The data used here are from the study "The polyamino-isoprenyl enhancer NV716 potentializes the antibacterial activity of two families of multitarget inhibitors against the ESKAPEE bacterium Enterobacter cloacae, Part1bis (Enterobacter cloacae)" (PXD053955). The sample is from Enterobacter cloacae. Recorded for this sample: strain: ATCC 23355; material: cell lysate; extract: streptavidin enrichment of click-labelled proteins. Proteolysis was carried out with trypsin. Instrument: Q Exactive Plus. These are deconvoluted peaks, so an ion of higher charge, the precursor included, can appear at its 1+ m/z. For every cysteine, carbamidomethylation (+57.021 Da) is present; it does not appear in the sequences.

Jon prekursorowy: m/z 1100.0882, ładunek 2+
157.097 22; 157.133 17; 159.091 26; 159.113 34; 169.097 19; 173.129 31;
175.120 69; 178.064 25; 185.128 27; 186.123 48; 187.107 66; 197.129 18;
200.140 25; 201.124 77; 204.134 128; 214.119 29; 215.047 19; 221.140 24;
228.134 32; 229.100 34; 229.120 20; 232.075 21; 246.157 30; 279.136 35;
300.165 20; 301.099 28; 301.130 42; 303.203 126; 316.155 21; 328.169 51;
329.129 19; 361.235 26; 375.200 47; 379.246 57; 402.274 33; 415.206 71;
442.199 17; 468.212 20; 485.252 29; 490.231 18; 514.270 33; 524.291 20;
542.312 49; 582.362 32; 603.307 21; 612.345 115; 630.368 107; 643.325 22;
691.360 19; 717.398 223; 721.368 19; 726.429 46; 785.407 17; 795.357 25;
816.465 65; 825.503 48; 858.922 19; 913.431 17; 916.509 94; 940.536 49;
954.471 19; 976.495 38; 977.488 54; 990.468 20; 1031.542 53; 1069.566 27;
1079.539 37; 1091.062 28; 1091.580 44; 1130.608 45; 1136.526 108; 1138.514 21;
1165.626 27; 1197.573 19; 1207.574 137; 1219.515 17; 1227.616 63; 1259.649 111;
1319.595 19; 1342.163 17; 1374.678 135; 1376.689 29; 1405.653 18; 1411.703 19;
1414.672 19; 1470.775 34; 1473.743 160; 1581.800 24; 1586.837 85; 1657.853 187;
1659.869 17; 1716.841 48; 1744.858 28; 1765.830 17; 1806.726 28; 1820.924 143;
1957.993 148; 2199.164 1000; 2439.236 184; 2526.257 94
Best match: KLHYALVDEVDSILIDEAR - firm
PTMs: none
Monoisotopic mass: 2198.1583 Da
Cleavages seen: 15 of 18
What each peak is:
  2199.164 parent
  1657.853 y_15
  1473.743 y_13
  1957.993 y_17
  1820.924 y_16
  1374.678 y_12
  1259.649 y_11
  916.509 y_8
  1586.837 y_14
  175.120 y_1
  379.246 b_3
  1031.542 y_9
  940.536 b_8
  542.312 b_4
  825.503 b_7
  375.200 y_3
  726.429 b_6
  1130.608 y_10
  1091.580 parent-NH3^2+
  246.157 y_2
  485.252 int(LHYA)
  1069.566 b_9
  361.235 b_3-H2O
  603.307 y_5
  524.291 b_4-H2O
  490.231 y_4
  785.407 y_14-NH3^2+